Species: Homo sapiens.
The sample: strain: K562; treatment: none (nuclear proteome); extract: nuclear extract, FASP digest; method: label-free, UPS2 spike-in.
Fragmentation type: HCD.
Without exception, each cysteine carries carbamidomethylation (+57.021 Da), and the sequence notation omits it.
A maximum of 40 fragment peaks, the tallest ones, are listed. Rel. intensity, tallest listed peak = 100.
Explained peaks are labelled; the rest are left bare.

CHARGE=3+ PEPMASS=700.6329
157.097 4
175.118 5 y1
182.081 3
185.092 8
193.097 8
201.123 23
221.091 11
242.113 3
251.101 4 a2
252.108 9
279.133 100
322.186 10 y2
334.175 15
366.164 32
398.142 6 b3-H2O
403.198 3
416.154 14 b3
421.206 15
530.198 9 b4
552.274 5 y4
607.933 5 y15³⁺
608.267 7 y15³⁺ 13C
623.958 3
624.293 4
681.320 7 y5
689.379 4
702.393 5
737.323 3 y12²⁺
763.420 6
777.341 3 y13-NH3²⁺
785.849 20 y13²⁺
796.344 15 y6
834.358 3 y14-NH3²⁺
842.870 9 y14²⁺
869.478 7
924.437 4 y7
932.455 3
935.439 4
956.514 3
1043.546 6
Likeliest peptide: DYHNPAGFNCKDETEFR [secure]
PTMs: only the fixed ones
Elemental formula: C90H126N26O31S
Error: -1.6 ppm
Backbone bonds with an ion: 10 of 16
Organism: Homo sapiens
Neutral mass: 2098.877 Da